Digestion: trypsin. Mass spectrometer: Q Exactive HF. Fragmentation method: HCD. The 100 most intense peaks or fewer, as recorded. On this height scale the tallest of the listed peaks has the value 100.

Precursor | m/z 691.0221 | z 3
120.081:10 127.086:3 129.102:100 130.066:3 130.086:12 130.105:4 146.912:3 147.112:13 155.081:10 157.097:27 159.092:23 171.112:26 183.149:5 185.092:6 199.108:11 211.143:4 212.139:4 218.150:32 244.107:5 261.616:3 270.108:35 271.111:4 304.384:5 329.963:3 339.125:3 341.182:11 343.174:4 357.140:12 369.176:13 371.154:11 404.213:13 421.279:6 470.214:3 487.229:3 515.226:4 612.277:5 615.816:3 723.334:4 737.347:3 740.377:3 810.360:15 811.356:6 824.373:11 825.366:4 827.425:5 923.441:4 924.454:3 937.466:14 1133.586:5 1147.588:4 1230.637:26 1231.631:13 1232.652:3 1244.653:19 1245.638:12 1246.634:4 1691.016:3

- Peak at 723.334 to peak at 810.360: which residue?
  The spacing comes out at 87.026. That corresponds to serine (S), residue mass 87.032.

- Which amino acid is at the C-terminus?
  Lysine [K].

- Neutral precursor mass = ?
  Mass (neutral) 2070.044 Da, computed as (m/z − 1.00728) × 3.

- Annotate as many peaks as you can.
  y1	147.112
y2	218.150
y4	404.213
y7	723.334
y8	810.360
y9	923.441
y11	1133.586
y12	1230.637
y12²⁺	615.816
b2	199.108
b4	371.154
y1-H2O	129.102
y1-NH3	130.086
b12-NH3	1244.653
a2	171.112
int. PGD	270.108
int. VGW	343.174
int. PGDV	369.176
int. PPLL	421.279
int. PGDVGW	612.277
immonium F	120.081
immonium W	159.092
y1-H2O iso1	130.105
int. PGD iso1	271.111
y12 iso1	1231.631

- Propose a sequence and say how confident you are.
  TPGDVGWKPPLLSGFDGEAK [very strong, 99%]

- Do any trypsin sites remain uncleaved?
  Missed cleavages: none.

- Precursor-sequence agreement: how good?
  Theoretical m/z = 691.0213, thus error = +1.1 ppm.